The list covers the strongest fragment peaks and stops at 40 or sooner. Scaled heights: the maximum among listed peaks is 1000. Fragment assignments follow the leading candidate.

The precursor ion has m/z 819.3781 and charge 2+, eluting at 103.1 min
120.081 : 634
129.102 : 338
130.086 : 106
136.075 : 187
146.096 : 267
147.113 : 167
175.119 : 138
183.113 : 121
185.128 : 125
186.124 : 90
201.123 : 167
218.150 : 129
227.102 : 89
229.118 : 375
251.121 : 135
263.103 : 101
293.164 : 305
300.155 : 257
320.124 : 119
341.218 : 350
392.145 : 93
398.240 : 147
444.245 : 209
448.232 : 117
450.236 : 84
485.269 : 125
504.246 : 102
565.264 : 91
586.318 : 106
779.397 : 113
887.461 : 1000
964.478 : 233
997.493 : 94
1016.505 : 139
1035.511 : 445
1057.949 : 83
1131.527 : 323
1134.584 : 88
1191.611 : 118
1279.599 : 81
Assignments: 147.113 y_1 +K, 341.218 y_3 +PP, 398.240 y_4 +G, 485.269 y_5 +S, 586.318 y_6 +T, 887.461 y_9 +PGF, 1016.505 y_10 +E, 1131.527 y_11 +D, 229.118 b_2 +LD, 129.102 y_1-H2O, 130.086 y_1-NH3, 201.123 a_2, 227.102 int EP, 263.103 int FD, 392.145 int FDE, 120.081 immonium F
Possible peptides:
* LDMFDEPGFTSGPPK: 99%
Calculated mass: 1636.7443 Da
Matched intensity: 53%
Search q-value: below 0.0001
Protein: ADP-ribosylation factor GTPase-activating protein 2 (arfgap2, A0A8C4EQ07)
Taxon: Dicentrarchus labrax
Observed mass: 1636.742 Da

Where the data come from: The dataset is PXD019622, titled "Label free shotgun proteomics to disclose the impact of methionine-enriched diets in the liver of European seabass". This one is from Dicentrarchus labrax. European seabass juveniles were fed plant-based diets with four dietary methionine levels (0.77%, 1%, 1.36% and 1.66% w/w; 1% is the reference diet) for 85 days in triplicate tanks. Liver proteomes of three fish per tank (nine per diet) were compared by label-free shotgun proteomics to assess the hepatic response to methionine supplementation. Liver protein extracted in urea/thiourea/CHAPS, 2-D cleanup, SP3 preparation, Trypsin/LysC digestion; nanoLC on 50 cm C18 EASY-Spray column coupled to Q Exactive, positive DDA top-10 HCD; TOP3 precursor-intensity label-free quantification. Sample details: material: liver; time: 85 days of feeding. Proteolysis: trypsin. The spectra were recorded on Q Exactive.